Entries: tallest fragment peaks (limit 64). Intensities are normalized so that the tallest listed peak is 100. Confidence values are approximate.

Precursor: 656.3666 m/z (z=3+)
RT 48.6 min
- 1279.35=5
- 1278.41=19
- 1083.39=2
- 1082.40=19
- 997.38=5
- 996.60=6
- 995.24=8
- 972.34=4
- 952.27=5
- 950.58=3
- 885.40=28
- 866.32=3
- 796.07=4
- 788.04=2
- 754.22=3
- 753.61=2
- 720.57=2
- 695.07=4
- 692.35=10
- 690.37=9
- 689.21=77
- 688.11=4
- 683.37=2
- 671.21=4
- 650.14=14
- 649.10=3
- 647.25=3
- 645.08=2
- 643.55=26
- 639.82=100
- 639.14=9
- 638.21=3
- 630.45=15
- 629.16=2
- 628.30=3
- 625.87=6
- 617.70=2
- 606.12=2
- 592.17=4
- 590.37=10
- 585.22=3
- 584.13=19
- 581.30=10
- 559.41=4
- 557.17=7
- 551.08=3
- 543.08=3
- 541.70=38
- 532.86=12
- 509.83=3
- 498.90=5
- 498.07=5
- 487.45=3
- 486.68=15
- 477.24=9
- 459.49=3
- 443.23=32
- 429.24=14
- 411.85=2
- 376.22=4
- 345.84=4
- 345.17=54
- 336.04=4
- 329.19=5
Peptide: (+229.16)-VPSAPGQESPVPDTK(+229.16)
Confidence: secure
Mods: a TMT 6/10/11-plex tag on the N-terminus and a TMT 6/10/11-plex tag on K15 | Precursor error: +0.1 ppm | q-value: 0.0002 | Source protein: Microtubule-associated protein 1A (Map1a, Q9QYR6) | Protein positions: 1781-1795 | Organism: Mus musculus | Residues the ladder does not order: P2-A4, G6-Q7
Ions assigned: 329.19: b1, 345.17: y4++, 376.22: y1, 443.23: y6++, 477.24: y2, 486.68: y7++, 498.07: b8++, 532.86: b9-H2O++, 541.70: b9++, 551.08: y8++, 581.30: b10-H2O++, 584.13: b4, 585.22: b4 isotope, 590.37: b10++, 592.17: y3, 639.82: b11++, 643.55: y10++, 650.14: p-H2O+++, 671.21: y4-H2O, 689.21: y4, 690.37: y4 isotope, 692.35: y11++, 866.32: b7, 885.40: y6, 972.34: y7, 995.24: b8, 1082.40: b9, 1278.41: b11, 1279.35: b11 isotope

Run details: Organism: Mus musculus. Proteolytic enzyme: trypsin. The data were collected using CID fragmentation. The fragment scans are low resolution (about ±0.5 m/z).